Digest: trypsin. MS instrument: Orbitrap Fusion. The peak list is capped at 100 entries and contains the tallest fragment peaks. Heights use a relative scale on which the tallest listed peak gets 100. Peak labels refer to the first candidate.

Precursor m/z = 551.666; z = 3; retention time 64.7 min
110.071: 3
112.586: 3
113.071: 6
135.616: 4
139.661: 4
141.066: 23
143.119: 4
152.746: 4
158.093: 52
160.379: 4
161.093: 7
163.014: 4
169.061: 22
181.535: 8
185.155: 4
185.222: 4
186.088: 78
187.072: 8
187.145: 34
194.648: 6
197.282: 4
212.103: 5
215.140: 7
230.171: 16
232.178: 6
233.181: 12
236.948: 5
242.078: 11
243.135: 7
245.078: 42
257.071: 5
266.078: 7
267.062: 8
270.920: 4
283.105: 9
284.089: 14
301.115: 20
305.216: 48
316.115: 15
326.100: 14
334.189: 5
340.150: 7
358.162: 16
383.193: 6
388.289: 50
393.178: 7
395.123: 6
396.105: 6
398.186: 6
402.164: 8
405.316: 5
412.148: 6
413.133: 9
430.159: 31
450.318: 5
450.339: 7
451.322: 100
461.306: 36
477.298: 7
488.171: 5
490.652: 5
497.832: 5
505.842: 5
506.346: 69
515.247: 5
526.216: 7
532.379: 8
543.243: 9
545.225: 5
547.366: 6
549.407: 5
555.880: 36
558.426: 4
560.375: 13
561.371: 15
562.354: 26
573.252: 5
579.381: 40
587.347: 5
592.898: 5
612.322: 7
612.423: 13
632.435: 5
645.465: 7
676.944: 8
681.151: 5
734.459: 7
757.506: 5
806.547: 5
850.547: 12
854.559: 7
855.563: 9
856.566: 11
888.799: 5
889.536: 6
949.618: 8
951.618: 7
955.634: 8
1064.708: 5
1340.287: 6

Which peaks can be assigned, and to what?
y1 451.322
y2 579.381
y3^2 506.346
y4^2 555.880
y5^2 612.423
y6^2 676.944
y7^2 734.459
b2 186.088
b3 301.115
b4 430.159
b5 543.243
y2-H2O 561.371
y2-NH3 562.354
y3-NH3^2 497.832
y4-NH3^2 547.366
b2-NH3 169.061
b3-H2O 283.105
b3-NH3 284.089
b4-H2O 412.148
b4-NH3 413.133
b5-NH3 526.216
a2 158.093
a4 402.164
a5 515.247
internal AD 187.072
internal EL-CO 215.140
internal EL 243.135
internal DE 245.078
internal ADE 316.115
internal DEL-H2O 340.150
internal DEL 358.162
internal VK(tmtpro) 532.379
internal LVK(tmtpro) 645.465
whole tag 305.216

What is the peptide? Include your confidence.
NADELVK(tmtpro)QK(tmtpro) (99%)

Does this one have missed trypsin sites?
missed=1; after K7.

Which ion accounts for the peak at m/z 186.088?
The peak at m/z 186.088 comes from b2, that is, the first 2 residues (NA), charge 1+.

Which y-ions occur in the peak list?
y1, y2, y3, y4, y5, y6 and y7.